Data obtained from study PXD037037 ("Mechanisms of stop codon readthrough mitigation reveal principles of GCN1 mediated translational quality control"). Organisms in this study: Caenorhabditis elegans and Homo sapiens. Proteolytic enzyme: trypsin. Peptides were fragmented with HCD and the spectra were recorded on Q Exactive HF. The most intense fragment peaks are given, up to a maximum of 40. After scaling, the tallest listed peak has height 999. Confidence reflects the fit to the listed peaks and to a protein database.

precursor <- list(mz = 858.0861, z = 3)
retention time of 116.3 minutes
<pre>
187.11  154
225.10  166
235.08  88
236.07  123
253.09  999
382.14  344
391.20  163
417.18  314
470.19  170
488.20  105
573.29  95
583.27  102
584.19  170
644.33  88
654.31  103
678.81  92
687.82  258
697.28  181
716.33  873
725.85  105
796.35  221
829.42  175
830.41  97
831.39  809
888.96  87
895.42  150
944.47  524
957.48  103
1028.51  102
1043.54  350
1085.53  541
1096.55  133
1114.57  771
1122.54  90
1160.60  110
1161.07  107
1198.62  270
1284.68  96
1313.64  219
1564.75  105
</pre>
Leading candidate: DHESDLVVLNHDIGAQLPGGNSER
Probability correct: 99%
Not ruled out: none close
Chemical formula: C107H170N34O40 | Monoisotopic mass: 2571.2314 Da | Bond coverage: 16 of 23 | Protein's organism: Caenorhabditis elegans | Neutral mass: 2571.236 Da | Order not shown by the fragments: D1-H2, S4-D5, P18-N21, S22-R24
Peak labels: 391.20 -> y3; 716.33 -> y7; 829.42 -> y8; 957.48 -> y9; 1028.51 -> y10; 1085.53 -> y11; 1198.62 -> y12; 1313.64 -> y13; 725.85 -> y14²⁺; 1564.75 -> y15; 888.96 -> y17²⁺; 253.09 -> b2; 382.14 -> b3; 584.19 -> b5; 697.28 -> b6; 796.35 -> b7; 895.42 -> b8; 1122.54 -> b10; 687.82 -> b12²⁺; 830.41 -> y16-H2O²⁺; 1043.54 -> y20-H2O²⁺; 678.81 -> b12-H2O²⁺; 225.10 -> a2